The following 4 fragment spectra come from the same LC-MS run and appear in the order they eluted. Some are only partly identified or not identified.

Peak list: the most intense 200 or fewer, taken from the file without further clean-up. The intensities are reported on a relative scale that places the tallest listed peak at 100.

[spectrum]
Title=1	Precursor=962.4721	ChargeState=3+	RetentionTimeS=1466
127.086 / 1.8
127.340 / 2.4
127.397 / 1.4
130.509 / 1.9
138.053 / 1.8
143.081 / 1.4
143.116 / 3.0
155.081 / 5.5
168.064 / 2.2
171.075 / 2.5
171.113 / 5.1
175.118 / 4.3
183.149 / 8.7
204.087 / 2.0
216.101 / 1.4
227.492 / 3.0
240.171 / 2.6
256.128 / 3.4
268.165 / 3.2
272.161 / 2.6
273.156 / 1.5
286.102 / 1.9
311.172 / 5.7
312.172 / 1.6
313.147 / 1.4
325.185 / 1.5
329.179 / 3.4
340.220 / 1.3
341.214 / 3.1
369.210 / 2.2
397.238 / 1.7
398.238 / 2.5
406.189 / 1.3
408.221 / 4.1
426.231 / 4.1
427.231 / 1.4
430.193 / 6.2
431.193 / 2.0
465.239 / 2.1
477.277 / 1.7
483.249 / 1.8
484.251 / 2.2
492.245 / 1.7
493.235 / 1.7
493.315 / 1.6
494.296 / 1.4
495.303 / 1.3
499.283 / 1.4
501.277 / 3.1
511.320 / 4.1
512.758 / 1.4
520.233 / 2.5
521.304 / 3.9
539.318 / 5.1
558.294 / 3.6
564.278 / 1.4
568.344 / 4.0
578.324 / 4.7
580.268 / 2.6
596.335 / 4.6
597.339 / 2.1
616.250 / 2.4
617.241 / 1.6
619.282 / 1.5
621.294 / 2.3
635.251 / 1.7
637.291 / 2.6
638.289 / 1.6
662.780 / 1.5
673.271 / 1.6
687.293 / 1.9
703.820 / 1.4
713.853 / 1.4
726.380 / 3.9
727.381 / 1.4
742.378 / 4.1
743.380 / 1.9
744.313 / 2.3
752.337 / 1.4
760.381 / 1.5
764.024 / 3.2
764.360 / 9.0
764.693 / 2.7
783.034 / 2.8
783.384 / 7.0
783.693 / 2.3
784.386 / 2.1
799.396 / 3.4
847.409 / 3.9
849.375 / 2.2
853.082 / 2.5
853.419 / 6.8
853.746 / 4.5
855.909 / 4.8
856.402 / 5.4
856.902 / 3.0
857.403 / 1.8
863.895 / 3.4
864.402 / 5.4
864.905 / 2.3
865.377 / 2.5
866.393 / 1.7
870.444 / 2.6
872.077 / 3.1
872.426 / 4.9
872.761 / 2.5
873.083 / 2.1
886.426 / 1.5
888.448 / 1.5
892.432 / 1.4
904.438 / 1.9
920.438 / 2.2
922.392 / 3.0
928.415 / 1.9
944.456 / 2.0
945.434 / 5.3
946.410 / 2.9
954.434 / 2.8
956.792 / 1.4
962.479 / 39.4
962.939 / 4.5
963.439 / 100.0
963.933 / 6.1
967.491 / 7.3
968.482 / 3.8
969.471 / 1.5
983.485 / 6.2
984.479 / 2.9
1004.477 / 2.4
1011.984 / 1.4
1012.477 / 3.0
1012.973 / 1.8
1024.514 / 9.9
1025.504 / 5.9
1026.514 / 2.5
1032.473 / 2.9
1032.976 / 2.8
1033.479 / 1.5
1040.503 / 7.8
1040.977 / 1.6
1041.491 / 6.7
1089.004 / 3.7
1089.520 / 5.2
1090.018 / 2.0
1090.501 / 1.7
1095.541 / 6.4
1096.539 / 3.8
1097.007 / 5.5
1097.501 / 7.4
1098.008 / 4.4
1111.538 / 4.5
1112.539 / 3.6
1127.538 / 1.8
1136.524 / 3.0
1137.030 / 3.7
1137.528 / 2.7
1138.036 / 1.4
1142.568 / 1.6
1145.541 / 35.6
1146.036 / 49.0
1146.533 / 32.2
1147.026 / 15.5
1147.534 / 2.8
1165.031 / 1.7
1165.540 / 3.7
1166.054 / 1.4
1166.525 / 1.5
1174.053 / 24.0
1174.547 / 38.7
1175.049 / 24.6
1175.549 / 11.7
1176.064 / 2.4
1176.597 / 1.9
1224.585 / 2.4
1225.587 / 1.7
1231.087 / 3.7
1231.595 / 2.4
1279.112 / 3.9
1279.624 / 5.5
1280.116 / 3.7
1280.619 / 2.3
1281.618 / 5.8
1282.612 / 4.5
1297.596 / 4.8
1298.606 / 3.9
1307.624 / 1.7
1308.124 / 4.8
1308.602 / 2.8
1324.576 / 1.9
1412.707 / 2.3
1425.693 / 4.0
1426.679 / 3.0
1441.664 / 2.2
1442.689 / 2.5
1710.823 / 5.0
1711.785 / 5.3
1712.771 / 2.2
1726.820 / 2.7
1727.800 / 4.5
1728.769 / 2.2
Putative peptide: no reliable match

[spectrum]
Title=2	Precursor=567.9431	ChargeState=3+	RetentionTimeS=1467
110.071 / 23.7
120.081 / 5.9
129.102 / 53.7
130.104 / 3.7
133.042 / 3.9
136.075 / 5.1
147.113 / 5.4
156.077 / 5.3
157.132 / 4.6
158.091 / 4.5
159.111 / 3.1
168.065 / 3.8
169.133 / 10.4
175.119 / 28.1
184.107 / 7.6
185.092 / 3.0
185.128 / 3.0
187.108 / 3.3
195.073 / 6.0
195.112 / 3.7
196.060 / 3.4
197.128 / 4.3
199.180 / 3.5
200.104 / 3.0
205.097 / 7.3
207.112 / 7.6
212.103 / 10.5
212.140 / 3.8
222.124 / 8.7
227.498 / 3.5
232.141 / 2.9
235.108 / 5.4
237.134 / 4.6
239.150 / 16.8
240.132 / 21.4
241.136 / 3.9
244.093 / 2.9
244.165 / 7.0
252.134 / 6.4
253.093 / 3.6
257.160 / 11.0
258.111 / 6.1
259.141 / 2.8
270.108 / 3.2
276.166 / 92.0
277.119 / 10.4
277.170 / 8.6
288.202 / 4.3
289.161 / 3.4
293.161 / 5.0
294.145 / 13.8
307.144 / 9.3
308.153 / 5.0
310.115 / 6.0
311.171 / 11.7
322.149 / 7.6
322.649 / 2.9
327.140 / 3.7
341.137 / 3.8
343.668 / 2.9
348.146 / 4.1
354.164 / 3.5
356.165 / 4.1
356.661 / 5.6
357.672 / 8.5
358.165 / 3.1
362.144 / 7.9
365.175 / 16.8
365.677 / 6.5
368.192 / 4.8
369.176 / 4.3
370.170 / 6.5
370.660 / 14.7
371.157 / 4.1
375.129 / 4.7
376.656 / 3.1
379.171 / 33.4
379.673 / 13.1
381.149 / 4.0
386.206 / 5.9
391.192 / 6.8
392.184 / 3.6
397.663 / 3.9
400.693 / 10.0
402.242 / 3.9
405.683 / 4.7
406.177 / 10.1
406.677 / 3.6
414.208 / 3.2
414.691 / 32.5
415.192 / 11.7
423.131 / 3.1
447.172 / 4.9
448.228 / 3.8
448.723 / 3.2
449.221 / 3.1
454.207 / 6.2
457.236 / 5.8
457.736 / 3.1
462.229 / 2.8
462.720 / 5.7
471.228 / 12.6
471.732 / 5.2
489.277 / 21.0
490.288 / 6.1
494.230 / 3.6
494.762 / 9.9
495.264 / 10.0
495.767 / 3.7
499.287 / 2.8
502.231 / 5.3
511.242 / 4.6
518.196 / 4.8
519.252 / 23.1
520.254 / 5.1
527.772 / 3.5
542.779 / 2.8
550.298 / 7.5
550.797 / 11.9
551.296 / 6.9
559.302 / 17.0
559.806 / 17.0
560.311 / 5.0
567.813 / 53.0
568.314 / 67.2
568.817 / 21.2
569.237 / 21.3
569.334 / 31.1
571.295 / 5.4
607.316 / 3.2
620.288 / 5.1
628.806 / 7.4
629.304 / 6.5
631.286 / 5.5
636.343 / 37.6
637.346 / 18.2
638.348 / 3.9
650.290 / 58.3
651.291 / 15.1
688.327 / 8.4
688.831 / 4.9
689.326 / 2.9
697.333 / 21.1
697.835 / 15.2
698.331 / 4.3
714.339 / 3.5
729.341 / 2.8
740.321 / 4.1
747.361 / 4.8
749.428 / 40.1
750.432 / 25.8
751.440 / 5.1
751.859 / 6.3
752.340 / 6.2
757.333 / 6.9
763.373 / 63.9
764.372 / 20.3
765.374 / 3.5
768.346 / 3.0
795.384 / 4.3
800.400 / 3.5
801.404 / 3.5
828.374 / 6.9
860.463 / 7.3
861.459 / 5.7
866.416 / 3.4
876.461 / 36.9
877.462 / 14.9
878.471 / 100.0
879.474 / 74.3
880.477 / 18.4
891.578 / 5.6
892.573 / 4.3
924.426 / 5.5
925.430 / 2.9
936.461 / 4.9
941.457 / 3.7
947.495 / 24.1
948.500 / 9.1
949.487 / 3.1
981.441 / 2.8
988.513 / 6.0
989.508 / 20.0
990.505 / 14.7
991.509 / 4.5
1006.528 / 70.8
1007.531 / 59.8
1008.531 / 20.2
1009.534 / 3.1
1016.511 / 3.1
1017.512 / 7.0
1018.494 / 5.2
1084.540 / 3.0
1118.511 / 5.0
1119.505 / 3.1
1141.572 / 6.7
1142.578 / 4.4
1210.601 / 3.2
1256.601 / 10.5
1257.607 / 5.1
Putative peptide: NPVH[Oxidation]N[Ammonia-loss]GHALLMQDTR - 0.40 or NP[Oxidation]VHN[Ammonia-loss]GHALLMQDTR - 0.35 or anything else - 0.25
Same sequence; the site is what is uncertain.
Peak identities for the leading candidate:
immonium H	110.071
y1-NH3	158.091
y1	175.119
a2	184.107
b2-NH3	195.073
b2	212.103
y2-NH3	259.141
y2	276.166
y2 M+1	277.170
b3-H2O	293.161
b3-NH3	294.145
b3	311.171
y3	391.192
y4	519.252
y4 M+1	520.254
y9²⁺	542.779
y10²⁺	571.295
y5	650.290
y5 M+1	651.291
y6	763.373
y6 M+1	764.372
y6 M+2	765.374
y7	876.461
y7 M+1	877.462
y8	947.495
y8 M+1	948.500
y10	1141.572
y10 M+1	1142.578

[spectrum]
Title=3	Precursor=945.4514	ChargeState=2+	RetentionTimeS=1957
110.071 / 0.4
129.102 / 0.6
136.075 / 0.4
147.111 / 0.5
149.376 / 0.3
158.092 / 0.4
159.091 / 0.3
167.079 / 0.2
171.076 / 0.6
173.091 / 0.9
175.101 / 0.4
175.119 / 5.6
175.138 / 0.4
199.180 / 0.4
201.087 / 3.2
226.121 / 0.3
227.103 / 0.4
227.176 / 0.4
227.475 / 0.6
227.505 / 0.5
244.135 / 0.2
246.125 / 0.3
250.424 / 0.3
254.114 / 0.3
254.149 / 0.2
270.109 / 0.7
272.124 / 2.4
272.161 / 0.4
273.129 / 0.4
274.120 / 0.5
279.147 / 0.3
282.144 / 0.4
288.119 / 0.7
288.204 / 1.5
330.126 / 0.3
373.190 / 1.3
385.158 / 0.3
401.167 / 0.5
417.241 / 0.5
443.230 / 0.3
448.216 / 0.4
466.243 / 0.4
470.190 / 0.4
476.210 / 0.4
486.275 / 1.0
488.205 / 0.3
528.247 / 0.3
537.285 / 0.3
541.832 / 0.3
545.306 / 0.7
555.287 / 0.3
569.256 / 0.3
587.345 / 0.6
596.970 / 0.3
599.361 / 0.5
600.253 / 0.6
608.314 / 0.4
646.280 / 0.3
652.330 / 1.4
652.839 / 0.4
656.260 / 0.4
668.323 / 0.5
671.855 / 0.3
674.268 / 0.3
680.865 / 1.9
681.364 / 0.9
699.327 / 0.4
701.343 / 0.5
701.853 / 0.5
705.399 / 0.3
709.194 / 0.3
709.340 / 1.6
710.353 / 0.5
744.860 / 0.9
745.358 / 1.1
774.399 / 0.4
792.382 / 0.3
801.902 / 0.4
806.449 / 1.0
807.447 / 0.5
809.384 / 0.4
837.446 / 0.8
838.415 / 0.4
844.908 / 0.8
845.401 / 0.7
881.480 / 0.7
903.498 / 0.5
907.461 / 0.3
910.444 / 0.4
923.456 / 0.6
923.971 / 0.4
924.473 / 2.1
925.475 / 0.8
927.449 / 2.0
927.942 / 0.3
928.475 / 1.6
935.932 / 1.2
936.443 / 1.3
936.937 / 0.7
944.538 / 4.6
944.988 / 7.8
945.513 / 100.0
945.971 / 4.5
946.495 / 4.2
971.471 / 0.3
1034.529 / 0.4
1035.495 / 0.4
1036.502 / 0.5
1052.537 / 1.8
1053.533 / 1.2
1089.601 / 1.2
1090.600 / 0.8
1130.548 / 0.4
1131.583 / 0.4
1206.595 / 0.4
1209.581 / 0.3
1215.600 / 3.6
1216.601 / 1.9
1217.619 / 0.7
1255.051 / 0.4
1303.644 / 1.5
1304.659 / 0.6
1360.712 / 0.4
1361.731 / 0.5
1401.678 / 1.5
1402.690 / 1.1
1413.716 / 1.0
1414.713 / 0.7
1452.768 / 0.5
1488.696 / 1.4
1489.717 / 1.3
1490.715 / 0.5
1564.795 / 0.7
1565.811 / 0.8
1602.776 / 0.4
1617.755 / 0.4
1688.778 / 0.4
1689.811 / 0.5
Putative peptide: AEAESWYQSKYEELR as its M+1 isotope - 0.90
Peak identities:
immonium Y	136.075
y1-NH3	158.092
immonium W	159.091
a2	173.091
y1	175.119
b2	201.087
internal SW-CO	246.125
b3-H2O	254.114
internal AES-H2O	270.109
b3	272.124
b3 M+1	273.129
internal SW	274.120
internal AES	288.119
y2	288.204
b4	401.167
y3	417.241
b5-H2O	470.190
b6-H2O	656.260
y10²⁺	701.343
y11²⁺	744.860
y11²⁺ M+1	745.358
y12²⁺	809.384
y6	837.446
y13²⁺	844.908
y7-NH3	907.461
y7	924.473
y7 M+1	925.475
p-H2O²⁺	935.932
y8-H2O	1034.529
y8	1052.537
y8 M+1	1053.533
y9	1215.600
y9 M+1	1216.601
y10	1401.678
y10 M+1	1402.690
y11	1488.696
y12	1617.755
y13	1688.778

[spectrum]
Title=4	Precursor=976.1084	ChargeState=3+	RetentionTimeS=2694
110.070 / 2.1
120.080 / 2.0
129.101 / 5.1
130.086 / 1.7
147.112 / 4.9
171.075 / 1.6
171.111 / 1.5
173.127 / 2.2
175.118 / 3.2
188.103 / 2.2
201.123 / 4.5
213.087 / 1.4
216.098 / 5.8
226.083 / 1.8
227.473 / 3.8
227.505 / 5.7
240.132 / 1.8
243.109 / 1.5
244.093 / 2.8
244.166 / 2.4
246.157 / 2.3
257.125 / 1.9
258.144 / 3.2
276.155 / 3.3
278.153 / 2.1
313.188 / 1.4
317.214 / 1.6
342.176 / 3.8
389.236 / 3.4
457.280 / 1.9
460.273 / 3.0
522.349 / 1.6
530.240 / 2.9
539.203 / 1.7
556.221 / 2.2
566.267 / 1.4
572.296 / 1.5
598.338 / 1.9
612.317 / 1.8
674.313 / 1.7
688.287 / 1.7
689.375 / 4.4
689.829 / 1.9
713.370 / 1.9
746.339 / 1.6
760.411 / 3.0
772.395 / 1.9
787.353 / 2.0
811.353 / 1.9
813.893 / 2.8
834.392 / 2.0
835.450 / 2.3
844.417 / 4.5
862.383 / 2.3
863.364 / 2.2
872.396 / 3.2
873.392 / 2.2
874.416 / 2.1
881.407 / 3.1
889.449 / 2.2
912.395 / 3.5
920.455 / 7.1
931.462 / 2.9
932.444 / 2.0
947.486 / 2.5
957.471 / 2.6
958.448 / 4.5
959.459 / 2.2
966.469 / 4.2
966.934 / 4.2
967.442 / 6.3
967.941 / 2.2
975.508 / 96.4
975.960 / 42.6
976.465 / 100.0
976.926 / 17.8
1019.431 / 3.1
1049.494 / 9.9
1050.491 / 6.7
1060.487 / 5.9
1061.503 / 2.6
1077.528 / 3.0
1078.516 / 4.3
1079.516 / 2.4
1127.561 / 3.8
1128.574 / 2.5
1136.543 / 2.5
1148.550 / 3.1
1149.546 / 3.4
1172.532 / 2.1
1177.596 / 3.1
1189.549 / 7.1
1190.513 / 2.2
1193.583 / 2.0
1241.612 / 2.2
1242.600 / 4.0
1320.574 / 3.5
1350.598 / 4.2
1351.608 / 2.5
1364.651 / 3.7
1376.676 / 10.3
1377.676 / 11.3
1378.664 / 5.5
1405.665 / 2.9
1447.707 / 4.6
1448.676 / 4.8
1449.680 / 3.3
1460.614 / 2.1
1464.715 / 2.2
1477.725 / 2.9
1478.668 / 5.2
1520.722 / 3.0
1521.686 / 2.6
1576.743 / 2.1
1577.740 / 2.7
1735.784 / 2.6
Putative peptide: AVIKN[Deamidated]ADMSEEMQQDSVEC[Carbamidomethyl]ATQALEK - 0.95
Peak identities:
y1-H2O	129.101
y1-NH3	130.086
y1	147.112
b2	171.111
y2-H2O	258.144
y2	276.155
y3	389.236
y4	460.273
y10-NH3²⁺	566.267
y6	689.375
b7	713.370
y7	760.411
b8	844.417
y8	920.455
b9	931.462
y9	1049.494
y9 M+1	1050.491
b10	1060.487
y10	1148.550
y10 M+1	1149.546
b11	1189.549
b12	1320.574
y12	1350.598
y12 M+1	1351.608
y13	1478.668

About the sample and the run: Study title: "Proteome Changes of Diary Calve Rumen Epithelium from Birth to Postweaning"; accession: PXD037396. The sample was obtained from Bos taurus. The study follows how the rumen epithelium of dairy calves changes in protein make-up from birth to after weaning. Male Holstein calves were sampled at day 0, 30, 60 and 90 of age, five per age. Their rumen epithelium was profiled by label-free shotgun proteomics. Rumen epithelium ground in liquid nitrogen, lysed in urea buffer, reduced, alkylated, acetone precipitated, trypsin digested and C18 desalted. Label-free nanoLC-MS/MS on a C18 column with a Q Exactive HF, data-dependent top-40 HCD. Conditions of this sample: strain: Holstein; material: rumen epithelium. The protease here was trypsin. Spectra from Q Exactive HF, fragmentation method HCD.